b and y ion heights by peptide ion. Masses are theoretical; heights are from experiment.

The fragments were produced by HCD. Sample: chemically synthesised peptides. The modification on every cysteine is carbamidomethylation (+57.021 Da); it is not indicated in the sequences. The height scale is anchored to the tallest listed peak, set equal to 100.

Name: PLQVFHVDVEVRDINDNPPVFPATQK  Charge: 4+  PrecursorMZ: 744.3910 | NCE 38
147.113 22 y1
211.144 36 b2
272.658 4 y5 2+
275.171 13 y2
339.203 85 b3
346.192 2 y6 2+
361.703 11 b6 2+
376.219 27 y3
438.271 30 b4
444.253 11 y8 2+
447.256 10 y4
468.751 6 b8 2+
492.779 29 y9 2+
512.272 6 b13 3+
518.285 2 b9 2+
544.309 100 y5
585.340 15 b5
626.323 8 b16 3+
664.336 3 y12 2+
664.338 3 b17 3+
691.377 37 y6
710.391 6 b12 2+
722.398 17 b6
767.904 6 b13 2+
790.446 10 y7
821.467 6 b7
824.446 3 b14 2+
856.442 3 y15 2+
881.468 4 b15 2+
887.499 37 y8
936.494 3 b8
938.981 22 b16 2+
984.551 14 y9
996.003 18 b17 2+
1035.562 4 b9
1164.605 4 b10

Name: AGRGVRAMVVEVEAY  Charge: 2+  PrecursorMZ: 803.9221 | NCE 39
129.066 3 b2
182.081 40 y1
253.118 12 y2
285.167 9 b3
334.701 4 b7 2+
400.221 10 b8 2+
449.756 10 b9 2+
499.290 13 b10 2+
563.811 100 b11 2+
613.345 13 b12 2+
677.867 33 b13 2+
713.385 5 b14 2+
1126.615 7 b11
1322.677 4 y12

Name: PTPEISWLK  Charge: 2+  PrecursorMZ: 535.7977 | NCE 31
147.113 8 y1
199.108 50 b2
260.197 4 y2
425.203 1 b4
436.747 90 y7 2+
446.276 3 y3
487.271 9 y8 2+
533.308 7 y4
538.287 1 b5
646.392 13 y5
775.435 10 y6
872.488 100 y7
973.535 9 y8

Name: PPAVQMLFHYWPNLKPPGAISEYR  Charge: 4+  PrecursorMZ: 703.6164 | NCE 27
175.119 3 y1
195.113 1 b2
266.150 2 b3
334.174 1 y5 2+
338.182 11 y2
365.218 3 b4
446.730 8 y8 2+
481.265 1 y13 3+
493.277 2 b5
495.256 100 y9 2+
511.268 21 b9 2+
543.291 2 y14 3+
554.257 2 y4
559.304 2 y10 2+
592.800 18 b10 2+
608.320 2 b15 3+
624.317 1 b6
640.671 12 b16 3+
643.332 2 y16 3+
667.341 2 y5
685.839 18 b11 2+
692.029 1 b18 3+
692.355 1 y17 3+
715.708 1 b19 3+
721.394 25 y13 2+
734.366 2 b12 2+
737.401 3 b7
738.378 1 y6
753.403 1 b20 3+
782.414 1 b21 3+
791.387 15 b13 2+
795.400 5 y7
814.433 10 y14 2+
816.416 1 y20 3+
825.428 2 b22 3+
847.929 16 b14 2+
849.439 6 y21 3+
873.118 2 y22 3+
884.470 6 b8
892.452 18 y8
895.965 6 y15 2+
905.469 6 y23 3+
911.977 19 b15 2+
964.494 1 y16 2+
989.505 36 y9
1021.529 5 b9
1038.029 1 y17 2+
1117.600 1 y10
1184.592 3 b10
1370.671 6 b11

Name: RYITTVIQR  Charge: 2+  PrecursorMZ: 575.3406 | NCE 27
175.119 100 y1
303.178 7 y2
320.172 7 b2
367.713 6 b6 2+
416.262 5 y3
424.255 5 b7 2+
433.256 5 b3
515.330 6 y4
534.303 5 b4
616.378 11 y5
635.351 15 b5
717.425 25 y6
734.420 51 b6
830.509 24 y7
847.504 49 b7
975.562 62 b8
993.573 65 y8

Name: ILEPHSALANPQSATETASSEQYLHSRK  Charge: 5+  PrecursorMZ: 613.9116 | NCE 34
147.113 36 y1
227.175 93 b2
295.668 3 b5 2+
303.214 16 y2
356.218 18 b3
374.703 11 b7 2+
390.246 72 y3
402.230 5 y6 2+
431.245 16 b8 2+
453.271 7 b4
466.259 16 y7 2+
466.764 23 b9 2+
523.785 57 b10 2+
527.305 100 y4
530.780 15 y8 2+
546.269 6 y14 3+
572.311 12 b11 2+
574.296 36 y9 2+
617.812 88 y10 2+
636.341 17 b12 2+
640.389 47 y5
653.331 68 y11 2+
673.996 11 y18 3+
677.362 15 b6
703.855 100 y12 2+
748.399 38 b7
768.376 51 y13 2+
803.452 42 y6
818.900 66 y14 2+
854.418 38 y15 2+
861.483 25 b8
897.935 70 y16 2+
916.463 14 b18 2+
931.511 29 y7
932.520 71 b9
1046.563 44 b10
1060.553 17 y8
1147.585 25 y9
1234.617 36 y10
1305.655 19 y11
1406.702 12 y12

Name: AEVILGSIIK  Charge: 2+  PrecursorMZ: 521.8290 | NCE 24
147.113 7 y1
201.087 100 b2
260.197 4 y2
300.155 65 b3
315.713 1 y6 2+
372.255 3 y7 2+
373.281 1 y3
413.239 31 b4
421.789 18 y8 2+
460.313 6 y4
486.310 2 y9 2+
517.334 74 y5
526.324 10 b5
583.345 1 b6
630.419 94 y6
670.377 1 b7
743.503 91 y7
783.461 1 b8
842.571 79 y8
896.545 1 b9
971.614 1 y9

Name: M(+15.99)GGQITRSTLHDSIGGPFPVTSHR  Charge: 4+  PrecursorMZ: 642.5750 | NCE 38
175.119 28 y1
205.064 4 b2
262.086 3 b3
312.178 3 y2
348.693 31 y6 2+
390.144 3 b4
399.210 10 y3
467.558 5 b13 3+
500.258 72 y4
505.252 5 b14 3+
524.260 3 b15 3+
599.326 41 y5
599.803 9 b11 2+
603.308 4 y17 3+
657.317 32 b12 2+
696.379 100 y6
700.833 37 b13 2+
757.375 6 b14 2+
769.405 5 y21 3+
785.886 8 b15 2+
814.396 43 b16 2+
843.447 10 y7
936.457 5 b18 2+
948.457 5 b9
997.521 7 y9
1054.543 6 y10
1061.541 9 b10

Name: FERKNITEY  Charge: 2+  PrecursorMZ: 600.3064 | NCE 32
182.081 59 y1
277.118 14 b2
311.124 11 y2
338.182 16 b5 2+
394.724 23 b6 2+
412.171 14 y3
433.219 17 b3
445.248 46 b7 2+
462.251 13 y7 2+
509.769 100 b8 2+
526.772 5 y8 2+
561.314 22 b4
675.357 61 b5
767.393 3 y6
788.441 75 b6
889.489 49 b7
923.495 9 y7
1018.532 35 b8
1052.537 4 y8

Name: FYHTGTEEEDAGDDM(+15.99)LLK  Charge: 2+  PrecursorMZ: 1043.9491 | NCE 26
260.197 6 y2
373.281 5 y3
448.198 47 b3
520.316 8 y4
549.246 19 b4
606.267 4 b5
635.343 14 y5
807.392 5 y7
836.357 7 b7
857.812 8 b15 2+
878.429 24 y8
888.883 100 y16 2+
914.354 8 b16 2+
965.400 4 b8
970.415 8 y17 2+
970.896 6 b17 2+
1209.469 8 b10
1251.541 7 y11
1538.653 17 y14
1639.700 6 y15

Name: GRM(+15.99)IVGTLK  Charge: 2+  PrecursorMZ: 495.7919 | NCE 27
147.113 100 y1
214.130 6 b2
260.197 35 y2
361.245 5 y3
366.197 11 b7 2+
389.231 4 y7 2+
418.266 24 y4
422.739 5 b8 2+
467.281 8 y8 2+
517.334 12 y5
573.318 27 b5
630.339 11 b6
731.387 84 b7
777.454 14 y7
844.471 95 b8